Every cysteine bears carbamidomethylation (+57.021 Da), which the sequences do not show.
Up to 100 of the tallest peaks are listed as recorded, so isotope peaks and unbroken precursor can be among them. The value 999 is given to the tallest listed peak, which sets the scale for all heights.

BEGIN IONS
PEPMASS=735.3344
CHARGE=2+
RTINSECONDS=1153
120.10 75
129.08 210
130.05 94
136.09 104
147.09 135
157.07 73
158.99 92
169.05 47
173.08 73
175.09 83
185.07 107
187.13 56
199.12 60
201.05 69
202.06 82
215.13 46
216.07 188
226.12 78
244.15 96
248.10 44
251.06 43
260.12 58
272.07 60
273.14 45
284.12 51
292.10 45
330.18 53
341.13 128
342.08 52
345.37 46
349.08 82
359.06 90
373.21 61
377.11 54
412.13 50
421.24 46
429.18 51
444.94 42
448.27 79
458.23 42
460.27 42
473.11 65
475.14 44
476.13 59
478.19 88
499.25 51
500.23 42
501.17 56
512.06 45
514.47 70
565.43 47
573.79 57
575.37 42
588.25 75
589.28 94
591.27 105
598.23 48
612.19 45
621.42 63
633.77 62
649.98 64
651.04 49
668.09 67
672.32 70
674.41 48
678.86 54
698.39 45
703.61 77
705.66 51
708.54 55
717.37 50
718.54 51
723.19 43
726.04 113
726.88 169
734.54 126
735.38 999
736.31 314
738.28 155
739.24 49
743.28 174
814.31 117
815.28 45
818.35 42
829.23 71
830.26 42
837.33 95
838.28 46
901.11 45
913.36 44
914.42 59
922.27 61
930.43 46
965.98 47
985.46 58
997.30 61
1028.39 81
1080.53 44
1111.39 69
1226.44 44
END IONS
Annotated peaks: 147.09 (y1) | 248.10 (y2) | 349.08 (y3) | 478.19 (y4) | 591.27 (y5) | 738.28 (y6) | 837.33 (y7) | 997.30 (y8) | 499.25 (y8 2+) | 1111.39 (y9) | 1226.44 (y10) | 244.15 (b2) | 359.06 (b3) | 473.11 (b4) | 129.08 (y1-H2O) | 226.12 (b2-H2O) | 341.13 (b3-H2O) | 216.07 (a2) | 726.04 (prec-H2O 2+) | 120.10 (imm F) | 739.24 (y6 isotope) | 838.28 (y7 isotope)
Proposed sequence: NEDNCVFLETTK - 99%
Chemical formula: C61H96N16O24S | Theoretical neutral mass: 1468.6504 Da | Protein: Uncharacterized protein CG7065 (CG7065, Q7YZA2) | Location: 644-655 | Species: Drosophila melanogaster | Order not shown by the fragments: N1-E2

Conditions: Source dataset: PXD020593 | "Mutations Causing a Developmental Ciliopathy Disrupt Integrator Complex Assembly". The study covers Drosophila melanogaster and Homo sapiens. Experimental condition: strain: S2. The protein sample was treated with trypsin for digestion. Acquisition instrument: Orbitrap Fusion. Fragment tolerance: 0.5 m/z.